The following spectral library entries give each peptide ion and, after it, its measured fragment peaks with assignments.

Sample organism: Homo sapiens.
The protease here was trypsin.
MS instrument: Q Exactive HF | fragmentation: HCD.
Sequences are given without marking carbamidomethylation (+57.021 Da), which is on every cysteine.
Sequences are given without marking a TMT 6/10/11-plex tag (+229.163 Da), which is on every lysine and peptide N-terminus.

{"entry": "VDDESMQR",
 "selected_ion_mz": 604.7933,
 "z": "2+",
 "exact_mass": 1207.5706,
 "mass_to_charge": [110.0716,112.0872,115.0868,116.0709,154.0610,158.0925,175.1189,186.1529,188.1595,199.0714,208.2874,217.0819,225.1345,226.1185,227.1027,230.1702,230.1763,234.6449,252.0975,260.1060,268.1402,269.1245,286.1507,301.2433,303.1773,313.1635,329.2383,332.1086,348.6822,360.1032,376.2756,384.2965,400.1653,406.1956,417.1910,429.1248,434.2175,444.2653,447.1352,447.7139,487.3073,496.2775,521.2499,559.2927,586.3545,632.2822,650.2924,660.3399,688.3347,747.3715,757.3556,765.3195,775.3671,878.4127,880.3455,888.3972,906.4060,979.4144,1033.4259,1036.4363,1050.4524,1051.4501,1053.4607,1054.4591],
 "height": [16,14,10,20,15,28,99,12,8,8,19,6,6,6,10,100,14,7,9,9,19,18,25,25,12,16,23,7,9,8,7,10,13,10,8,8,7,34,6,8,6,12,41,96,7,12,85,17,60,27,33,50,81,17,22,8,16,11,12,23,24,31,21,35],
 "ann": ["","immonium R-NH3","","","","y1-NH3","y1","","","internal-ES-H2O","","internal-ES","","","","whole tag","","","","internal-MQ","","","y2-NH3","a1","y2","","b1","internal-DES","","internal-DDE","","","","","y3-NH3","","y3","b2","internal-DDES","","","","y4","b3","","y5-H2O","y5","a4","b4","a5","b5-H2O","y6","b5","a6","y7","b6-H2O","b6","","","","","","",""]}
Estimated confidence: secure, 99%

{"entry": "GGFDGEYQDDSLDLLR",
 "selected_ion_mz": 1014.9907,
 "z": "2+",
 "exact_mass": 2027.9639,
 "mass_to_charge": [112.0872,116.0708,120.0809,136.0756,156.1131,158.0922,173.1495,175.1189,183.1492,185.1272,186.1528,199.1802,201.1233,227.1024,229.1179,230.1702,230.1764,255.1451,271.1763,272.1714,287.1913,288.2029,316.1499,331.2169,340.1863,344.2124,359.2119,376.2759,384.2600,401.2868,460.2597,463.2857,469.2286,488.2550,491.2812,516.3135,548.3189,606.3084,663.3293,686.3552,714.3497,716.4292,764.3770,790.4444,792.3723,831.4559,927.4415,955.4337,993.5081,994.5110,1011.5198,1017.5439,1083.4946,1104.5775,1198.5221,1237.6024,1313.5492,1313.7063,1314.7120,1423.6677,1540.8070,1628.6917,1873.9481,1874.8418],
 "height": [9,7,11,38,8,20,12,100,8,7,13,9,12,20,8,94,19,16,21,19,11,8,15,24,12,14,39,8,9,92,24,26,8,41,15,7,12,77,15,13,23,57,23,9,60,29,9,20,9,10,9,9,9,7,14,14,12,8,25,30,31,7,12,7],
 "ann": ["immonium R-NH3","","immonium F","immonium Y","","y1-NH3","","y1","","","","","internal-SL","","internal-LD","whole tag","","","y2-NH3","","b1","y2","internal-DSL","","","b2","","","y3-NH3","y3","","a3","","","b3","y4","","b4","b5","","","y6","a6","","b6","y7","a7","b7","","","","","b8","","b9","y10","b10","","","y12","","b13","",""]}
Estimated confidence: secure, 99%

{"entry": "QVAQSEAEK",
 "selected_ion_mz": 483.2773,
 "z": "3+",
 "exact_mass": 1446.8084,
 "mass_to_charge": [110.0716,136.0757,153.0659,154.0499,155.0815,170.0925,171.0764,173.0921,173.1496,175.1190,175.1563,176.1597,180.0768,181.0607,183.0765,188.1596,189.0870,198.0873,199.0713,200.1030,201.0869,206.6416,215.1548,217.0819,229.1668,230.1702,244.1575,247.1968,248.1808,252.0977,264.6707,310.1028,313.2433,330.2336,331.2541,357.2248,358.2285,363.2107,367.2289,375.2719,376.2756,404.7653,429.3022,456.2938,456.3132,457.2969,487.3076,500.3392,505.3181,527.3306,528.3342,545.3610,558.3445,576.3555,628.3976,656.3925,687.3868,705.3976,715.4300,725.4140,743.4246,792.4302,844.4727,872.4663],
 "height": [4,5,4,3,6,2,7,6,4,6,3,4,2,6,4,3,8,8,11,3,4,4,8,8,2,47,4,4,2,3,5,2,2,16,2,3,86,4,2,2,62,2,16,4,3,100,13,8,42,3,74,11,2,48,6,27,6,6,3,13,7,10,2,3],
 "ann": ["","","","","","","","internal-EA-CO","","","","","","","internal-EA-H2O","","internal-SE-CO","","internal-SE-H2O","internal-AQ","internal-EA","","","internal-SE","","whole tag","y2-H2O²⁺","","","","","","","a1","","","b1","","","","y1","","a2","","","b2","y2-H2O","a3","y2","","b3","","y3-H2O","y3","a4","b4","y4-H2O","y4","a5","b5-H2O","b5","y5","a6","b6"]}
Estimated confidence: secure, 99%